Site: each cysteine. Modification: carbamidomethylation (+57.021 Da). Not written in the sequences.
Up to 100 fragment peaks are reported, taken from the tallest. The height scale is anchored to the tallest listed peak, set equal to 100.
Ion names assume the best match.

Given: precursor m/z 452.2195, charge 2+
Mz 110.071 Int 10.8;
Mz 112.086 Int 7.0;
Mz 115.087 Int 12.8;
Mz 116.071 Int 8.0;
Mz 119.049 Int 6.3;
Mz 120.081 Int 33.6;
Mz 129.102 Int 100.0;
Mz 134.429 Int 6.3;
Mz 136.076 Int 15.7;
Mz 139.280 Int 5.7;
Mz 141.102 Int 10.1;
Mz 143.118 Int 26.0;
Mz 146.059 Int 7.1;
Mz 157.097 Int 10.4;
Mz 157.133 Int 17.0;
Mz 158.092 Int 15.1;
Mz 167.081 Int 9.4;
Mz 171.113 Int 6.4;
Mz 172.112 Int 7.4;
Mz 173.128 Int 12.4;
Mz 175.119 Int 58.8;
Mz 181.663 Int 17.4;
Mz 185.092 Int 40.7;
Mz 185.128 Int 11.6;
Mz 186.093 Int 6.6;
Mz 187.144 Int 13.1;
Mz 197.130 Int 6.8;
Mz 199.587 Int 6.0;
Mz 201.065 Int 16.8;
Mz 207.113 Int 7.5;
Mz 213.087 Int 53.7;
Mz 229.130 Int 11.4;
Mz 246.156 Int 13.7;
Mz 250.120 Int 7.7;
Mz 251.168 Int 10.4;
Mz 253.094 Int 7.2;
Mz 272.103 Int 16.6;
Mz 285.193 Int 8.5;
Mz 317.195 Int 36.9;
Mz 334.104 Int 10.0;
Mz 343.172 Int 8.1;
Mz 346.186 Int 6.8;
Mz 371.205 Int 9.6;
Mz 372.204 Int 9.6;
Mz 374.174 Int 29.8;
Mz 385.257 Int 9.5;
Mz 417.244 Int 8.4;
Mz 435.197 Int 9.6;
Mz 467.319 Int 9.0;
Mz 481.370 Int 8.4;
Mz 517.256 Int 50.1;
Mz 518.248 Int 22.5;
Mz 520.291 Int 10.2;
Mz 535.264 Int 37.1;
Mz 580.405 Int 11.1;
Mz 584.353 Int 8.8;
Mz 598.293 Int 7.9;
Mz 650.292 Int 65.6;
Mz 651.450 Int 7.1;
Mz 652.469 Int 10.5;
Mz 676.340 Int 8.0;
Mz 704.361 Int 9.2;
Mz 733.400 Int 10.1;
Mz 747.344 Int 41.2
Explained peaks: 175.12 -> y1; 246.16 -> y2; 317.20 -> y3; 535.26 -> y4; 650.29 -> y5; 747.34 -> y6; 374.17 -> y6^2; 157.10 -> b2; 158.09 -> y1-NH3; 229.13 -> y2-NH3; 517.26 -> y4-H2O; 129.10 -> a2; 112.09 -> immonium R-NH3
Best match: GVPDW(diox)AAR, 90%
Chemical formula: C39H58N12O13; Calculated monoisotopic mass: 902.4246 Da; Precursor error: -0.2 ppm; Share of listed intensity explained: 43%; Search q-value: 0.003; Source protein: DNA-directed RNA polymerase subunit beta (rpoB, P9WGY9); Location: 951-958; Organism: Mycobacterium tuberculosis; Order not fixed by the main ion series: G1-V2

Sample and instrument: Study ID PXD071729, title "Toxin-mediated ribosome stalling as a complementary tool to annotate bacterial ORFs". Sample: Mycobacterium tuberculosis H37Rv. The study uses induction of the ribosome-stalling toxin VapC4 in Mycobacterium tuberculosis to find newly synthesized proteins and help annotate open reading frames. A vapC4 expression plasmid was induced (or not) with anhydrotetracycline in a parental strain and a vapBC4 deletion strain, and nascent proteins were labelled and enriched. Protease for the digest: trypsin. Mass spectrometer: Orbitrap Eclipse.